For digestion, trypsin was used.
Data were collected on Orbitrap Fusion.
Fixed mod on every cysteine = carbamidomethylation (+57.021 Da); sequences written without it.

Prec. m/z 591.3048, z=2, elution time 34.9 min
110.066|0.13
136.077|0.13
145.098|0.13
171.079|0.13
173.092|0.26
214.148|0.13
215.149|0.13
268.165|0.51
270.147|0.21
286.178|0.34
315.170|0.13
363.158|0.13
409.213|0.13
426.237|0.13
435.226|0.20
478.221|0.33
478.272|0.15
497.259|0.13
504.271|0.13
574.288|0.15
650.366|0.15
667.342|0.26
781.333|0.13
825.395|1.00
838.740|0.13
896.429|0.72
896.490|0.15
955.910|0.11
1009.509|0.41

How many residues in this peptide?
11 residues in total.

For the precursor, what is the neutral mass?
Mass (neutral) 1180.595 Da, computed as (m/z − 1.00728) × 2.

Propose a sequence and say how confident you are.
* ATLAGTYLEDK (99%)

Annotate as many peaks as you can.
504.271: y_4, 667.342: y_5, 825.395: y_7, 896.429: y_8, 1009.509: y_9, 173.092: b_2, 286.178: b_3, 268.165: b_3-H2O, 145.098: a_2, 435.226: int GTYL, 136.077: Y immonium